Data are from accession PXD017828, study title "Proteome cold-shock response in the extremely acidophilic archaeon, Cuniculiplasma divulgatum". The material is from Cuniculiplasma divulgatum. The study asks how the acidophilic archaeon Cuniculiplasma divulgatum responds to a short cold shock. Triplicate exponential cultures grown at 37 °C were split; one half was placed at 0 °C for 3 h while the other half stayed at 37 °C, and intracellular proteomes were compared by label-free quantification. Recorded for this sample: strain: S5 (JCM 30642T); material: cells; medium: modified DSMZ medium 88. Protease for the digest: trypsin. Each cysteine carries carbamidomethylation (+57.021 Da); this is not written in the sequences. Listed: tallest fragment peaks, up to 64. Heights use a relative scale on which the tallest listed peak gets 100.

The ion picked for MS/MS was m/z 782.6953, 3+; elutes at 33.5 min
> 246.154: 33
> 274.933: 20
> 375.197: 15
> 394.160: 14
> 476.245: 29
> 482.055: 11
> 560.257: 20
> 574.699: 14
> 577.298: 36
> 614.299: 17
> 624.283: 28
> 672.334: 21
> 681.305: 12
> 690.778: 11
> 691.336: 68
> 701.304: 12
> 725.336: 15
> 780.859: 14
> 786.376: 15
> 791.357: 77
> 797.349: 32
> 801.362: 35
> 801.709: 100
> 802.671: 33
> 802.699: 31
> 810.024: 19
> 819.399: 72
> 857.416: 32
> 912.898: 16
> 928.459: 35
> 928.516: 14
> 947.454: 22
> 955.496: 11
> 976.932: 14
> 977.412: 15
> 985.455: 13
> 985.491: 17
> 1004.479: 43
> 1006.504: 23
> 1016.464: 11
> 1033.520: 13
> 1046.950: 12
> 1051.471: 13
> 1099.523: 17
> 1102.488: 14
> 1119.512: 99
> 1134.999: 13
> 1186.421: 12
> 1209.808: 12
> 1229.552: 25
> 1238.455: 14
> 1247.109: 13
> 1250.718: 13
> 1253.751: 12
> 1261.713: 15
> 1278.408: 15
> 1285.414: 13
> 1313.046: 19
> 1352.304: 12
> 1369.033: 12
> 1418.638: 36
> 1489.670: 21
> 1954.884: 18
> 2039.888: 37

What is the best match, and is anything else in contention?
#1 VGTASQQNAAGNQN[+0.9840]GQQNTTEAR [secure, 99%]

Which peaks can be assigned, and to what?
{"y2": 246.15, "y3": 375.20, "y4": 476.25, "y10^2": 560.26, "y5": 577.30, "y11^2": 624.28, "b7": 672.33, "y12^2": 681.31, "y6": 691.34, "y13-NH3^2": 701.30, "y15^2": 780.86, "b8": 786.38, "y7": 819.40, "b9": 857.42, "b10": 928.46, "y8": 947.45, "b11": 985.46, "y9": 1004.48, "b12": 1099.52, "y10-NH3": 1102.49, "y10": 1119.51, "y11-H2O": 1229.55, "y13": 1418.64, "y14": 1489.67, "b20-NH3": 1954.88}

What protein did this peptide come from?
Zinc finger protein (CPM_1148, A0A1N5UXQ0), residues 24 to 46.

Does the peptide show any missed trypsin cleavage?
Missed sites: 0.

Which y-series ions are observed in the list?
y2, y3, y4, y5, y6, y7, y8, y9, y10, y11, y12, y13, y14 and y15.